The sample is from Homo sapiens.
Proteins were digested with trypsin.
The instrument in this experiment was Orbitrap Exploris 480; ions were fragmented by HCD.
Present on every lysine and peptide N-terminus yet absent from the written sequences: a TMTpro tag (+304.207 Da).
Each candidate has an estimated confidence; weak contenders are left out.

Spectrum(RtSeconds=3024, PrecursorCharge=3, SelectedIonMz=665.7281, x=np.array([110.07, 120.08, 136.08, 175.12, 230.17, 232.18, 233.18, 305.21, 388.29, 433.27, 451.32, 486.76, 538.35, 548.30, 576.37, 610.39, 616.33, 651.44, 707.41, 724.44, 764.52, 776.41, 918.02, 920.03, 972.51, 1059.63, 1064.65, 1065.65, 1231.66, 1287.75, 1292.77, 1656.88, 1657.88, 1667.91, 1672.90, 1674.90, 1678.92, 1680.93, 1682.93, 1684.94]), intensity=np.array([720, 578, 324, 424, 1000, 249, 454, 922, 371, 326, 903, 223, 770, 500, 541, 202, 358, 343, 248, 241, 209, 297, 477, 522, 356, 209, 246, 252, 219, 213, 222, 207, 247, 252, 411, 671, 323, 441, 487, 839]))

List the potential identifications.
  QDLDRGLELISK - near certain, 99%

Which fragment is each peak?
| m/z | ion |
|---|---|
| 305.21 | whole tag |
| 451.32 | y1 |
| 538.35 | y2 |
| 548.30 | b2 |
| 616.33 | b8^2 |
| 972.51 | b6-NH3 |
| 651.44 | y3 |
| 433.27 | b1 |
| 776.41 | b4 |
| 724.44 | y10^2 |
| 486.76 | b6-NH3^2 |
| 1231.66 | b8 |
| 764.52 | y4 |
| 610.39 | y8^2 |

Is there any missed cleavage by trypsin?
1: after R5.

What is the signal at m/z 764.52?
What appears at m/z 764.52 is y4, namely the last 4 residues (LISK), charge 1+.